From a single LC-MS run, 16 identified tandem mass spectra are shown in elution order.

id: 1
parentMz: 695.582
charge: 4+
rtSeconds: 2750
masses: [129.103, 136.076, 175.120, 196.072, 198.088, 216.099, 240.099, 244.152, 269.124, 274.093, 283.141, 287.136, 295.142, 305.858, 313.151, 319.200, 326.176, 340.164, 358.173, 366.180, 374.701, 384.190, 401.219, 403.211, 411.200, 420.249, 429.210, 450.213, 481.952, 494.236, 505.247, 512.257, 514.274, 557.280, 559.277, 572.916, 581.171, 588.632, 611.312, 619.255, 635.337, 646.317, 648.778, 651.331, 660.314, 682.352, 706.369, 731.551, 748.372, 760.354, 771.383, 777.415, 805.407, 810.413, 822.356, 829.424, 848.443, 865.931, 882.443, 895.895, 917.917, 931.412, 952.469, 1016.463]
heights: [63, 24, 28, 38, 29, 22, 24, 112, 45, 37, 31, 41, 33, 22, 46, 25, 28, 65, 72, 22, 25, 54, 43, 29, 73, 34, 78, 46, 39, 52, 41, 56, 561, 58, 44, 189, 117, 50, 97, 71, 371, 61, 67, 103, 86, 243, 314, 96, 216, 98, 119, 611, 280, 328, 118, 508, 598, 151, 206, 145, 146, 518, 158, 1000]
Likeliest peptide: REEAATTEETERDQSGALGPHPNQR - 0.90
PTMs: none
Calculated monoisotopic mass: 2778.2917 Da
Intensity explained: 34%
Residues the ladder does not order: R1-G16, P22-Q24
Assignments: 1016.463 (b19(2+)), 514.274 (y4), 931.412 (b17(2+)), 805.407 (y7), 748.372 (y6), 895.895 (b16(2+)), 651.331 (y5), 340.164 (int PNQ), 269.124 (b2-NH3), 403.211 (y7(2+)), 326.176 (y5(2+)), 175.120 (y1), 374.701 (y6(2+)), 366.180 (y6-NH3(2+))
Further peaks fit a co-eluting peptide: AGSAAAPAKENAAQAAAGSATATK [z=3] - 216.099 (b3), 287.136 (b4), 319.200 (y3), 358.173 (b5), 420.249 (y4), 429.210 (b6), 635.337 (y7), 706.369 (y8), 777.415 (y9), 848.443 (y10)

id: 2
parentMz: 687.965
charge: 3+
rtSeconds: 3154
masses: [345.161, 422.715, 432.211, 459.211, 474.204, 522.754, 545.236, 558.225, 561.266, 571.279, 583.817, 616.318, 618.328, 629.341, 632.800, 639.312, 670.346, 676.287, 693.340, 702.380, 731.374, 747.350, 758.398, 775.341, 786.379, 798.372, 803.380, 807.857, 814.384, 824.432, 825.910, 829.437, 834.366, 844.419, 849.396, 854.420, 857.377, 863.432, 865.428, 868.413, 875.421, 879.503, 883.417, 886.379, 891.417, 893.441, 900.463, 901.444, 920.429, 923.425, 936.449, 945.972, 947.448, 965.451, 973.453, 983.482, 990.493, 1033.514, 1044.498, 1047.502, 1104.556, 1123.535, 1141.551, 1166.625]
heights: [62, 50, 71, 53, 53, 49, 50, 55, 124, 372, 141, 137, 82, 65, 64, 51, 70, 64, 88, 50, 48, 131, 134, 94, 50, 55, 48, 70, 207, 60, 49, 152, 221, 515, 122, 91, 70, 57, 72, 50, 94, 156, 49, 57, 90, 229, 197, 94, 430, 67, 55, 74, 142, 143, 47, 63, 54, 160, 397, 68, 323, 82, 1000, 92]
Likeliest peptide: TDM[Oxidation]AGYEHPPLSADEGAER - 0.90
PTMs: oxidation on M3
Calculated monoisotopic mass: 2060.8745 Da
Intensity explained: 35%
Residues the ladder does not order: T1-D2, M3-A4, G5-H8, S12-A13, E15-R19
Assignments: 1141.551 (y11), 1044.498 (y10), 571.279 (y11(2+)), 834.366 (y8), 814.384 (y15(2+)), 947.448 (y9), 561.266 (y5), 891.417 (y17-CH4SO(2+)), 1123.535 (y11-H2O), 923.425 (y17(2+)), 676.287 (y6), 558.225 (b10(2+)), 522.754 (y10(2+))

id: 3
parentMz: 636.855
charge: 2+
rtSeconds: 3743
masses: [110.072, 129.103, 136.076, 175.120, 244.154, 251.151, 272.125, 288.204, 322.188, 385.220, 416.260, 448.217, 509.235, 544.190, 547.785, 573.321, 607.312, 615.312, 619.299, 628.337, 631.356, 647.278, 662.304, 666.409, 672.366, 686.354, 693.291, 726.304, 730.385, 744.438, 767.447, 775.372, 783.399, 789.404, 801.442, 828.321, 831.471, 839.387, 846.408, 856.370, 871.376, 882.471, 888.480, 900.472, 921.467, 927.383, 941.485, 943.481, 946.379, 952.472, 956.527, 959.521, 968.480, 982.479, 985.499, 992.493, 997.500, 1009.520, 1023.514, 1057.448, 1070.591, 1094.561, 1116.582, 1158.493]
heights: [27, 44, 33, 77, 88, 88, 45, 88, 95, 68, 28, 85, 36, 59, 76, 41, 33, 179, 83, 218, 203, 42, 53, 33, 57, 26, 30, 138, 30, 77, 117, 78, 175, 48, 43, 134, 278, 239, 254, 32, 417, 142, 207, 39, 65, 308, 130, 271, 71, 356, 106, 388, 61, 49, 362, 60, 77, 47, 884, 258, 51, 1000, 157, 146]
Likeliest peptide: RLDSLSPSELR - 0.90
PTMs: none
Calculated monoisotopic mass: 1271.6834 Da
Intensity explained: 14%
Residues the ladder does not order: L2-D3, L5-S6, P7-E9
Assignments: 985.499 (b9), 628.337 (parent-NH3(2+)), 888.480 (y8), 1116.582 (y10), 288.204 (y2), 175.120 (y1), 385.220 (b3), 672.366 (b6), 801.442 (y7)
Further peaks fit a co-eluting peptide: DGVVSETQPDDTHIQLR [z=3] - 272.125 (b3), 416.260 (y3), 666.409 (y5), 1094.561 (y9)

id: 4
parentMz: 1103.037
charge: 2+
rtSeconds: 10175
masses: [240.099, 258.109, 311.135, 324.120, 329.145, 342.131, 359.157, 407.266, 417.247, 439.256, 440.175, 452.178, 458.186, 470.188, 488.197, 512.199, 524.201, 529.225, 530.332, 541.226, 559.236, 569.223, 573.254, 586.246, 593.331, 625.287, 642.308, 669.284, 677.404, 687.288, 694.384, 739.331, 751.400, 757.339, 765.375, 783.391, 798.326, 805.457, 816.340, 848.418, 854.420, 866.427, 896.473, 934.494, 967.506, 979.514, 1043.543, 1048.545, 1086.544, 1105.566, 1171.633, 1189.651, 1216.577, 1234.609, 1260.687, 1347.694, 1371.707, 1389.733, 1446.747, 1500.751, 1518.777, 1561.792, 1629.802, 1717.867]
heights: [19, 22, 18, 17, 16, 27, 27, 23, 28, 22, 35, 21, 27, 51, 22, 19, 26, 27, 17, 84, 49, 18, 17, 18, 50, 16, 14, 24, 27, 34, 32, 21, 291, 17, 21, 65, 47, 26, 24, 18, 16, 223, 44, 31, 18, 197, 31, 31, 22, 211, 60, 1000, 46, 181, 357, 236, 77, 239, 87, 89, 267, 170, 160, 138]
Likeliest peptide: ETEQAQEEAPIIDGTGELFK - 0.99
PTMs: none
Calculated monoisotopic mass: 2204.0485 Da
Intensity explained: 70%
Source protein: Putative eukaryotic initiation factor-2 beta (BN1205_061840, B9PW77)
Position in protein: 49-68
Residues the ladder does not order: E1-Q4, P10-I11, G16-E17, L18-K20
Assignments: 1189.651 (y11), 1260.687 (y12), 751.400 (y7), 1518.777 (y14), 1389.733 (y13), 866.427 (y8), 979.514 (y9), 1629.802 (y15-NH3), 1717.867 (y16), 1500.751 (y14-H2O), 541.226 (b5-H2O), 1371.707 (y13-H2O), 1171.633 (y11-H2O), 470.188 (b4-H2O), 593.331 (y5), 559.236 (b5), 798.326 (b7-H2O), 694.384 (y6), 342.131 (b3-H2O), 359.157 (int TEQ), 458.186 (int AQEE), 669.284 (b6-H2O), 816.340 (b7), 407.266 (y3), 439.256 (int PIID), 258.109 (int EQ), 488.197 (b4), 240.099 (int EQ-H2O), 311.135 (int EQA-H2O), 848.418 (y8-H2O), 329.145 (int EQA)

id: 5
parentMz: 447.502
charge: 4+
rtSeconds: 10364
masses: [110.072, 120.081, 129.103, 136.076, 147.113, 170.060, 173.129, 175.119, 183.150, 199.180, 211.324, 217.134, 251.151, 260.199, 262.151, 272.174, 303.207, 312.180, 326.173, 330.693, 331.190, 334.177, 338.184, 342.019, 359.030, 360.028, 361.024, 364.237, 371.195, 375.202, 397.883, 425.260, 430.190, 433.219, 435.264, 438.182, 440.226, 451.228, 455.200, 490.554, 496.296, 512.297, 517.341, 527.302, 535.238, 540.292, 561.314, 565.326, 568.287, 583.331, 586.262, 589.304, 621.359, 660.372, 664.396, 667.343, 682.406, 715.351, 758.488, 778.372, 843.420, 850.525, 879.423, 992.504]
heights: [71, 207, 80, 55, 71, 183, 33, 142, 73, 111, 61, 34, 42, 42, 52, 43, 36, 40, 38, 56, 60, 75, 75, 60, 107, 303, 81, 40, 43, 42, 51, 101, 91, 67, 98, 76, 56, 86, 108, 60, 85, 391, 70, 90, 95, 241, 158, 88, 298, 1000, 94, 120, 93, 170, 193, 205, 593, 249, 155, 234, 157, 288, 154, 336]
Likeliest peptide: ISLHPEVDTLVASLHR - 0.90
PTMs: none
Calculated monoisotopic mass: 1785.9737 Da
Intensity explained: 36%
Residues the ladder does not order: I1-T9
Assignments: 583.331 (y5), 682.406 (y6), 512.297 (y4), 992.504 (b9), 664.396 (y6-H2O), 175.119 (y1), 425.260 (y3), 565.326 (y5-H2O), 338.184 (int SLH), 110.072 (imm(H)), 312.180 (y2), 326.173 (int PEV), 217.134 (b4-H2O(2+)), 173.129 (a2)

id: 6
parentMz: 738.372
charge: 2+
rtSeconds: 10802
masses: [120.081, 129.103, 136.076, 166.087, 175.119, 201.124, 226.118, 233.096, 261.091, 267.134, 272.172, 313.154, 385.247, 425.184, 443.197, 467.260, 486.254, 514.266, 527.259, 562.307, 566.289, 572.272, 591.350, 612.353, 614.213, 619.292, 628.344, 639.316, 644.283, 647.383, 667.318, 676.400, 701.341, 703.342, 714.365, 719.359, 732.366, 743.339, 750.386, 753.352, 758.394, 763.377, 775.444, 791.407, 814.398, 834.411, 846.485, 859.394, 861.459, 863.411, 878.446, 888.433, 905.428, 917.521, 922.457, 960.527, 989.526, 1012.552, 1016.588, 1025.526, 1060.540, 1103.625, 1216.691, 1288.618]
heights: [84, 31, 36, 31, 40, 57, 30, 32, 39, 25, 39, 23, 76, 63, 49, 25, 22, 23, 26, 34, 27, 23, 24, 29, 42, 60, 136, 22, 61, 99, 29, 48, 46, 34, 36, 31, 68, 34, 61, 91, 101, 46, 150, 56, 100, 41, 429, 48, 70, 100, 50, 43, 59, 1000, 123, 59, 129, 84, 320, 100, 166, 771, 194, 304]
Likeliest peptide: APGLQSMPGEYVAR - 0.90
PTMs: none
Calculated monoisotopic mass: 1474.7238 Da
Intensity explained: 6%
Source protein: Isoform 2 of Homeobox protein Meis1 (MEIS1, O00470-2)
Position in protein: 368-381
Residues the ladder does not order: A1-G3, L4-Q5, P8-A13
Assignments: 922.457 (y8), 905.428 (y8-NH3), 791.407 (y7), 175.119 (y1), 136.076 (imm(Y)), 226.118 (b3), 667.318 (b7-H2O), 467.260 (b5)
Further peaks fit a co-eluting peptide: EMLSVAAQYVLPR [z=2] - 261.091 (b2), 272.172 (y2), 775.444 (y6), 846.485 (y7), 917.521 (y8), 1016.588 (y9), 1103.625 (y10)

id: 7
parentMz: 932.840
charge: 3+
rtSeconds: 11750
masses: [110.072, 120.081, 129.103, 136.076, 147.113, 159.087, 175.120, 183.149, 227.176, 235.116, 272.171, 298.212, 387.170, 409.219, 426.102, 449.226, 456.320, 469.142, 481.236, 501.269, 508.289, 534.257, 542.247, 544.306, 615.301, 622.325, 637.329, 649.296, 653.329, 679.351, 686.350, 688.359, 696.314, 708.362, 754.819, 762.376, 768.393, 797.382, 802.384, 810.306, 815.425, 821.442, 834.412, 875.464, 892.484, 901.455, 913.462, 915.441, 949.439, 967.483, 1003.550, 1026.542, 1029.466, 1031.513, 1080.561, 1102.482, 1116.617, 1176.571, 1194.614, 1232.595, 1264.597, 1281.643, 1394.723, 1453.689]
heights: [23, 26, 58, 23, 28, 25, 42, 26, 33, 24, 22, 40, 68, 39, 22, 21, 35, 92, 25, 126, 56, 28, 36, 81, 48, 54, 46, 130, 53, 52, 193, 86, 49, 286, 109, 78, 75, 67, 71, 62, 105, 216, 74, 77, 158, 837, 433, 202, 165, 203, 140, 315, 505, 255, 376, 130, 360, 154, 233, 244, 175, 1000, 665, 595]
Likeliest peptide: LKLDGPEHILPHGSYLINLANPDAAK - 0.90
PTMs: none
Calculated monoisotopic mass: 2795.4970 Da
Intensity explained: 27%
Source protein: Endonuclease IV APN (BN1205_082440, B9QDU2)
Position in protein: 438-463
Residues the ladder does not order: L1-I9, P11-L16, N18-L19, P22-A25
Assignments: 1281.643 (b24-NH3(2+)), 913.462 (y9), 1116.617 (b10), 1026.542 (y10), 686.350 (y7), 1003.550 (b9), 501.269 (y5), 129.103 (y1-H2O), 615.301 (y6), 147.113 (y1), 110.072 (imm(H)), 136.076 (imm(Y))

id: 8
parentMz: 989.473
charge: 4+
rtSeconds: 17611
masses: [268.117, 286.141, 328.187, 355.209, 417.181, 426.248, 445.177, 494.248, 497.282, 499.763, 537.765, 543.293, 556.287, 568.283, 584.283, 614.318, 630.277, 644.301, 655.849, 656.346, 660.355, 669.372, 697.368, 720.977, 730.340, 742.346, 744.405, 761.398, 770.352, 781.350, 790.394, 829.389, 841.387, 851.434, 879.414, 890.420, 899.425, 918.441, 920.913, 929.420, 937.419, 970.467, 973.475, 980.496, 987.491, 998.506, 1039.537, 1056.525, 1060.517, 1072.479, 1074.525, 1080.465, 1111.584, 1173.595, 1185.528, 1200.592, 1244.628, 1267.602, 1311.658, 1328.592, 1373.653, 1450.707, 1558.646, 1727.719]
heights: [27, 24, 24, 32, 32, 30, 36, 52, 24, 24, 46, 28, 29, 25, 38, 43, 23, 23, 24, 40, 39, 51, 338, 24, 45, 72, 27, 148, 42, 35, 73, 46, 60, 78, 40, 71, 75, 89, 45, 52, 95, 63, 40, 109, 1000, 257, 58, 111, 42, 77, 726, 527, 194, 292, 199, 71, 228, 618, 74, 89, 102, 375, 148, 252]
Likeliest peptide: EGVFYGQC[Carbamidomethyl]SELC[Carbamidomethyl]GALHGFM[Oxidation]PIVIEAVSPETYAAHAK - 0.90
PTMs: carbamidomethylation on C8, carbamidomethylation on C12 and oxidation on M19
Calculated monoisotopic mass: 3953.8427 Da
Intensity explained: 54%
Source protein: Cytochrome c oxidase polypeptide II (BN1205_094550, A0A0F7V9B5)
Position in protein: 151-186
Residues the ladder does not order: E1-V3, F4-Q7, C8-A14, L15-G17, F18-M19, P20-I21, V22-I23, P28-E29, H34-K36
Assignments: 987.491 (y9), 1074.525 (y10), 1080.465 (b19(2+)), 697.368 (y19(3+)), 1173.595 (y11), 1244.628 (y12), 1185.528 (b21(2+)), 1558.646 (b14), 761.398 (y7), 1056.525 (y10-H2O), 1373.653 (y13), 970.467 (y9-NH3), 494.248 (y9(2+)), 537.765 (y10(2+)), 973.475 (parent-CH4SO(4+)), 660.355 (y6), 781.350 (b7), 355.209 (y3), 426.248 (y4), 497.282 (y5), 286.141 (b3)

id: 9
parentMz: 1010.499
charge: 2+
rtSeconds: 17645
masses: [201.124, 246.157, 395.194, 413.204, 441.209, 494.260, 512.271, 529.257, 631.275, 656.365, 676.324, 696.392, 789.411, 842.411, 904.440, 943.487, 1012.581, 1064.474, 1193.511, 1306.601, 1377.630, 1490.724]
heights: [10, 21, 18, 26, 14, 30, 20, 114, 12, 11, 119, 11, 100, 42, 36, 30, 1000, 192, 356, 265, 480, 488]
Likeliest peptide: ETLSVLALEC[Carbamidomethyl]DIFPC[Carbamidomethyl]PR - 0.99
PTMs: carbamidomethylation on C10 and carbamidomethylation on C15
Calculated monoisotopic mass: 2018.9805 Da
Intensity explained: 65%
Source protein: Glutathione s-transferase, n-terminal domain containing protein (BN1205_107480, B9PZA9)
Position in protein: 102-118
Residues the ladder does not order: E1-V5, P14-R17
Assignments: 1490.724 (y12), 1377.630 (y11), 1193.511 (y9), 1306.601 (y10), 1064.474 (y8), 676.324 (y5), 529.257 (y4), 789.411 (y6), 904.440 (y7), 413.204 (b4-H2O), 512.271 (b5-H2O), 696.392 (b7-H2O), 201.124 (int LS)

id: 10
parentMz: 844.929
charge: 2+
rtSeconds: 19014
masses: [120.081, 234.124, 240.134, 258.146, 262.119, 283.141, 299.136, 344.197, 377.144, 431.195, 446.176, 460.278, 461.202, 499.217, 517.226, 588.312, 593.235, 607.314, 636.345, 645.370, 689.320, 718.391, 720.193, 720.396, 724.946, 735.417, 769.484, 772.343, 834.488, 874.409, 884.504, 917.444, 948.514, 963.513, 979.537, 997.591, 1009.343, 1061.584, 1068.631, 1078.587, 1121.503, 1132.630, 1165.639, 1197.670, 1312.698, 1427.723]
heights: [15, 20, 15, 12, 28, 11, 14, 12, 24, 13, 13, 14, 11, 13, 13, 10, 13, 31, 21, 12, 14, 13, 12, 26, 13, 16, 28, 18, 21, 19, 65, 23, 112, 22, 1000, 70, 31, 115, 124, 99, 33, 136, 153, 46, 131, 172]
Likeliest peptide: NFDFSVPFVFSLNR - 0.99
PTMs: none
Calculated monoisotopic mass: 1687.8358 Da
Intensity explained: 65%
Residues the ladder does not order: N1-F2, P7-F8, F10-R14
Assignments: 979.537 (y8), 1427.723 (y12), 1165.639 (y10), 1312.698 (y11), 1061.584 (y9-NH3), 1078.587 (y9), 262.119 (b2), 377.144 (b3), 636.345 (y5), 234.124 (a2), 735.417 (y6), 120.081 (imm(F)), 593.235 (b5-H2O), 718.391 (y6-NH3), 344.197 (int VPF)

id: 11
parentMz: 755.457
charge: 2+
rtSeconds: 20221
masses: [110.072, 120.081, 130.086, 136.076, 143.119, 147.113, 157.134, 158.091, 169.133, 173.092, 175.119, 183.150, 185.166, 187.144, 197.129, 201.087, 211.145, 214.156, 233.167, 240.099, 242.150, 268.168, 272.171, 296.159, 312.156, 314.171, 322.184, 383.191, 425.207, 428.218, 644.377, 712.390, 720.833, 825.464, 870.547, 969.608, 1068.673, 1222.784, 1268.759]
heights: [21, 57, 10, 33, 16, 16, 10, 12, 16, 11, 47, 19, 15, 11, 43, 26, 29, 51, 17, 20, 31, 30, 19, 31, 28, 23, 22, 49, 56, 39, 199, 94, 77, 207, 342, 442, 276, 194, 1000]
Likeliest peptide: QIAEVVLLLLQDR - 0.99
PTMs: none
Calculated monoisotopic mass: 1508.8926 Da
Intensity explained: 70%
Source protein: NUC173 domain protein (BN1205_046360, B9QFR6)
Position in protein: 1454-1466
Residues the ladder does not order: Q1-I2, A3-E4, L9-D12
Assignments: 1268.759 (y11), 969.608 (y8), 870.547 (y7), 1068.673 (y9), 644.377 (y5), 425.207 (b4-NH3), 214.156 (a2), 175.119 (y1), 242.150 (b2), 296.159 (b3-NH3), 201.087 (int AE), 314.171 (int IAE), 158.091 (y1-NH3), 173.092 (int AE-CO)

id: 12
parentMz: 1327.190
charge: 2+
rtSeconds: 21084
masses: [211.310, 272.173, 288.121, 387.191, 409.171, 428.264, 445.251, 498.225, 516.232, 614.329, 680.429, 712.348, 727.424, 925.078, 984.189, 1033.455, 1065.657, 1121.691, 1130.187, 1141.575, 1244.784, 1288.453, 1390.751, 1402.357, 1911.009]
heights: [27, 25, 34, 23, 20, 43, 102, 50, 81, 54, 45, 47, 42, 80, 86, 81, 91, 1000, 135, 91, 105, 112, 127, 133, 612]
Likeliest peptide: EVSEAVQPAETFEDPLLALWGVPR - 0.90
PTMs: none
Calculated monoisotopic mass: 2652.3435 Da
Intensity explained: 59%
Source protein: Dihydrolipoamide acyltransferase, putative (BN1205_033060, A0A0F7USG9)
Position in protein: 397-420
Residues the ladder does not order: E1-A5, V6-Q7, P8-D14, P15-A18, L19-W20, G21-V22, P23-R24
Assignments: 1121.691 (y10), 1911.009 (y17), 516.232 (b5), 498.225 (b5-H2O), 428.264 (y4), 727.424 (y6), 288.121 (int SEA), 272.173 (y2), 387.191 (int VSEA)

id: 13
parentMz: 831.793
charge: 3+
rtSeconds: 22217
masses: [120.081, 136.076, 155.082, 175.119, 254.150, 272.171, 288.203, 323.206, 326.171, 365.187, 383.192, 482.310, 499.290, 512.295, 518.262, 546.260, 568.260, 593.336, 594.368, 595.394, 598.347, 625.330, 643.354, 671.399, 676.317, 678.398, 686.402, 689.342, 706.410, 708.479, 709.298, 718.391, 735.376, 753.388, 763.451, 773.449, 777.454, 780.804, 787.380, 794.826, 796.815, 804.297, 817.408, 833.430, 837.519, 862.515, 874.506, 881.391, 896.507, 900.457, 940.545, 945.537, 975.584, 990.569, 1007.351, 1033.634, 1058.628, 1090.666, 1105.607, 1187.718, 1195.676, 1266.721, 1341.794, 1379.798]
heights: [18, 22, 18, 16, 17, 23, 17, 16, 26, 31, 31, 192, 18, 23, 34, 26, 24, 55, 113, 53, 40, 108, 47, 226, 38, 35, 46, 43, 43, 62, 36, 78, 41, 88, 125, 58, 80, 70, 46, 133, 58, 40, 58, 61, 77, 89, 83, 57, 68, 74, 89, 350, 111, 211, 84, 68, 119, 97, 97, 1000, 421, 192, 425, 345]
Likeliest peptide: SVPTETSLEAVLAHIATSDLLLGR - 0.90
PTMs: none
Calculated monoisotopic mass: 2492.3486 Da
Intensity explained: 31%
Residues the ladder does not order: S1-P3, T4-E5, T6-S7, L8-V11, S18-G23
Assignments: 1195.676 (y11), 945.537 (y9), 1379.798 (y13), 990.569 (y19(2+)), 1266.721 (y12), 1058.628 (y10), 1105.607 (y21(2+)), 874.506 (y8), 896.507 (y17(2+)), 773.449 (y7), 598.347 (y11(2+)), 175.119 (y1)

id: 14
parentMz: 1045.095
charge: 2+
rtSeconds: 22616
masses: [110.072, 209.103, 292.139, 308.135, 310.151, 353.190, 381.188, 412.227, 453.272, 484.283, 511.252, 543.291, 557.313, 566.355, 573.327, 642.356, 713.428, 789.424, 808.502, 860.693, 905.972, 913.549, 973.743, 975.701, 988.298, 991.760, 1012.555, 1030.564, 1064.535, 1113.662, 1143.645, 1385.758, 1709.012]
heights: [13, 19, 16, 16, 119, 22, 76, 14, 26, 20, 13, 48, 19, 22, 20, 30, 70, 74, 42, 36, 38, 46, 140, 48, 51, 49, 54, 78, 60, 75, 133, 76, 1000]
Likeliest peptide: TAHAPLIELLQIFVNQGPK - 0.90
PTMs: none
Calculated monoisotopic mass: 2088.1732 Da
Intensity explained: 68%
Source protein: Eukaryotic translation initiation factor 3 subunit M (BN1205_006590, B9PQ71)
Position in protein: 287-305
Residues the ladder does not order: T1-H3, P5-I7, E8-L9, Q11-I12, N15-K19
Assignments: 1709.012 (y15), 1143.645 (y10), 310.151 (b3), 1030.564 (y9), 1385.758 (y12), 381.188 (b4), 789.424 (y7), 543.291 (y5), 642.356 (y6), 453.272 (int PLIE), 353.190 (a4), 566.355 (int PLIEL), 209.103 (int AH), 292.139 (b3-H2O), 110.072 (imm(H))

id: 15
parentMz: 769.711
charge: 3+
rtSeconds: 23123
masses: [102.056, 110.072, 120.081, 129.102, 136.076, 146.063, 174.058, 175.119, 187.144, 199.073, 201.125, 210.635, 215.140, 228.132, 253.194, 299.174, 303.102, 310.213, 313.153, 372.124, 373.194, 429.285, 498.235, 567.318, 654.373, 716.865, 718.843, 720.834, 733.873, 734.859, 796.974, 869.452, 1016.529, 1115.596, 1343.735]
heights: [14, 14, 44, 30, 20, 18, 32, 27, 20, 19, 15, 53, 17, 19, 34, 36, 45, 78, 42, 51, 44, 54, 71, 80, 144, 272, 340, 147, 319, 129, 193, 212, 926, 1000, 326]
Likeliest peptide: [Acetyl]-MESFEEAVQVVFSQSAHALR - 0.90
PTMs: acetylation on the N-terminus
Calculated monoisotopic mass: 2306.1001 Da
Intensity explained: 53%
Residues the ladder does not order: S3-V10, S13-Q14, S15-L19
Assignments: 1115.596 (y10), 1016.529 (y9), 869.452 (y8), 654.373 (y6), 372.124 (b3-H2O), 303.102 (b2), 120.081 (imm(F)), 299.174 (int AVQ), 174.058 (b1), 175.119 (y1), 228.132 (int VQ), 146.063 (a1), 110.072 (imm(H)), 102.056 (imm(E))

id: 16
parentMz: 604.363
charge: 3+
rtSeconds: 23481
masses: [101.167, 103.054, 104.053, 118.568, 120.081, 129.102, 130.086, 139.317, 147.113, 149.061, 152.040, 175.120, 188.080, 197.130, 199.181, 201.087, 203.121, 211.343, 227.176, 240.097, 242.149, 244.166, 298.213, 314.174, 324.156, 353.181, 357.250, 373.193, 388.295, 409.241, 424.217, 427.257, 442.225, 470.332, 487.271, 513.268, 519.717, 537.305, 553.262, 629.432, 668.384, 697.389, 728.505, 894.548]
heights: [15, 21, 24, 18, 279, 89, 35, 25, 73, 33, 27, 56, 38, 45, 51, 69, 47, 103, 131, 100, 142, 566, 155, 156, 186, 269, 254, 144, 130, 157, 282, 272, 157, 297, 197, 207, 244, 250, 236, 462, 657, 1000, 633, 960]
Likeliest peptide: EQLAIAAFAEALLIIPK - 0.90
PTMs: none
Calculated monoisotopic mass: 1810.0604 Da
Intensity explained: 44%
Source protein: T-complex protein 1 subunit alpha (BN1205_025520, B9PHJ9)
Position in protein: 432-448
Residues the ladder does not order: E1-A7, F8-L13
Assignments: 697.389 (b7), 244.166 (y2), 470.332 (y4), 424.217 (b4-H2O), 120.081 (imm(F)), 427.257 (int EALL), 353.181 (b3-H2O), 357.250 (y3), 537.305 (b5-H2O), 314.174 (int EAL), 298.213 (int LAI), 240.097 (b2-H2O), 129.102 (y1-H2O), 147.113 (y1), 130.086 (y1-NH3)

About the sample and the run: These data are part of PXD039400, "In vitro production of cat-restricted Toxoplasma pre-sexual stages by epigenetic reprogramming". Organisms in this study: Homo sapiens and Toxoplasma gondii RH. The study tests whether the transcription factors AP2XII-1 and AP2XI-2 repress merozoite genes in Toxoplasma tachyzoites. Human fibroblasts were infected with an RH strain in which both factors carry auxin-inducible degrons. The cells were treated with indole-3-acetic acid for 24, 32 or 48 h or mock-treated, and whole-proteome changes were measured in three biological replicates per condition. Experimental condition: strain: RH AP2XII-1 mAID / AP2XI-2 mAID; material: infected human foreskin fibroblast cells; genotype: AP2XII-1 and AP2XI-2 conditional double knockdown (auxin-inducible degron); treatment: indole-3-acetic acid (AP2 depletion); time: 48 h; medium: DMEM with 10% fetal bovine serum. Protease used: trypsin. Measured on Q Exactive HF.